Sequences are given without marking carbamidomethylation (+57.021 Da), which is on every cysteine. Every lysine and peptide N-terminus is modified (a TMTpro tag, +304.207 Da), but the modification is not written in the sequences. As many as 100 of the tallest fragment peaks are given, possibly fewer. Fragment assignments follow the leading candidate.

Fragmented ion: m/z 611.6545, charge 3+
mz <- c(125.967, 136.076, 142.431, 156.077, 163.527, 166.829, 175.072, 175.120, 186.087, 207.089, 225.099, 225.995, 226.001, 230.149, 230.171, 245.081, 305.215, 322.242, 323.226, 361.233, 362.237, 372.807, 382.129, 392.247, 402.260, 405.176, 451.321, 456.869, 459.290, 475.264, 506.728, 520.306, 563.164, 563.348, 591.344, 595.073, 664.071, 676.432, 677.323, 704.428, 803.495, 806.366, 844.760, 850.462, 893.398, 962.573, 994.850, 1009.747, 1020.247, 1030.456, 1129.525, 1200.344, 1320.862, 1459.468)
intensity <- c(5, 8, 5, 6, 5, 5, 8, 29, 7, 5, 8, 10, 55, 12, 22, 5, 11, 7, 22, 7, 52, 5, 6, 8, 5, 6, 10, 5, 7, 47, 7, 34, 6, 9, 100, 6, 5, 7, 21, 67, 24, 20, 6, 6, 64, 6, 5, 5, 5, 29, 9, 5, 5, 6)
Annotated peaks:
175.120 → y_1
186.087 → internal NA
207.089 → internal HS-H2O
225.099 → internal HS
305.215 → cleaved tag
475.264 → y_4
506.728 → y_9-H2O++
520.306 → b_2
563.348 → a_3
591.344 → b_3
676.432 → a_4
677.323 → y_6
704.428 → b_4
803.495 → b_5
806.366 → y_7
893.398 → y_8
1030.456 → y_9
1129.525 → y_10
Best match: TNALVHSESDVNSR [99%]
Modified residues: only the fixed ones
Chemical formula: C69[13C]7H126N22[15N]2O28
Mass error: +3.7 ppm
Intensity explained: 58%
Bond coverage: 9 of 13
From protein: Gamma-aminobutyric acid receptor subunit alpha-4 (Gabra4, P28471)
Species: Rattus norvegicus
Neutral mass: 1831.942 Da
Order taken from the database: T1-N2, S9-D10, V11-S13

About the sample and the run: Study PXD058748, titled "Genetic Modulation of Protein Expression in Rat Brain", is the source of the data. The sample material stems from Rattus norvegicus. Sample conditions: material: whole brain. Protein digestion was performed with trypsin. These are HCD spectra acquired on Orbitrap Fusion.